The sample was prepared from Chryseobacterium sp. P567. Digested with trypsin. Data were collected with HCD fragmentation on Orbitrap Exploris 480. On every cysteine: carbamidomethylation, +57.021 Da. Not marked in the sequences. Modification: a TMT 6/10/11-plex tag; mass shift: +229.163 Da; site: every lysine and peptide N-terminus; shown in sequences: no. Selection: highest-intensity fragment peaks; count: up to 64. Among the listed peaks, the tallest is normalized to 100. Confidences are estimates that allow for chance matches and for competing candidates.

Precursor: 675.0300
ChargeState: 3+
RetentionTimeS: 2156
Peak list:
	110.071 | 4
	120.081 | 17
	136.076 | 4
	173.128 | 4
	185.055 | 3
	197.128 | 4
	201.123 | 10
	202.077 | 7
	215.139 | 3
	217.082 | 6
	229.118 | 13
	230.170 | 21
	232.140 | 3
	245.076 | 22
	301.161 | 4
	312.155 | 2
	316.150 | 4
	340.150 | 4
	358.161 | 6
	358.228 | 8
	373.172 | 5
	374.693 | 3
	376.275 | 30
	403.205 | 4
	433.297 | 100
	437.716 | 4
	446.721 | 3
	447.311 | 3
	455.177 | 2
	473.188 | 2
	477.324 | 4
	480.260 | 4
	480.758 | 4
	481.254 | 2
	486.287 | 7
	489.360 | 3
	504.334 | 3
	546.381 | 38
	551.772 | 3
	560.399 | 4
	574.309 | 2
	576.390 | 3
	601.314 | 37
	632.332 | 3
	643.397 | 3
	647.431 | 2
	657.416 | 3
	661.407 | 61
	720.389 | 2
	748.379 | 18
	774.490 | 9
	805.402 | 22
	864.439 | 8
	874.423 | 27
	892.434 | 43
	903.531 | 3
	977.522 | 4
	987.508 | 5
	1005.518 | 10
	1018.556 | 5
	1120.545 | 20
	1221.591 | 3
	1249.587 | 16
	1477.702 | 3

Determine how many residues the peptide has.
Peptide length = 14 residues.

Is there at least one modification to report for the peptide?
None to report.

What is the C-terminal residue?
Lysine (K)

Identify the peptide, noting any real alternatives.
QQDFGSIDEIDLGK
P(correct): 99%

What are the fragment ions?
120.081 (F immonium); 173.128 (int(SI-CO)); 201.123 (int(SI)); 217.082 (int(DE-CO)); 229.118 (int(ID)); 230.170 (cleaved tag); 245.076 (int(DE)); 316.150 (int(SID)); 340.150 (int(IDE-H2O)); 358.161 (int(IDE)); 358.228 (b1); 373.172 (int(GSID)); 376.275 (y1); 433.297 (y2); 473.188 (int(DEID)); 486.287 (b2); 546.381 (y3); 601.314 (b3); 643.397 (y4-H2O); 661.407 (y4); 720.389 (a4); 748.379 (b4); 774.490 (y5); 805.402 (b5); 864.439 (a6); 874.423 (b6-H2O); 892.434 (b6); 903.531 (y6); 977.522 (a7); 987.508 (b7-H2O); 1005.518 (b7); 1018.556 (y7); 1120.545 (b8); 1221.591 (a9); 1249.587 (b9); 1477.702 (b11)

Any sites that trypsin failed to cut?
There are none.

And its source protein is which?
DNA polymerase III subunit alpha (EG352_21920, A0AAD1DWU2, Chryseobacterium indologenes), residues 234 to 247; the same sequence is also encoded elsewhere (other genes: 2).

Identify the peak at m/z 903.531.
m/z 903.531 is labelled y6, which refers to the last 6 residues (EIDLGK), charge 1+.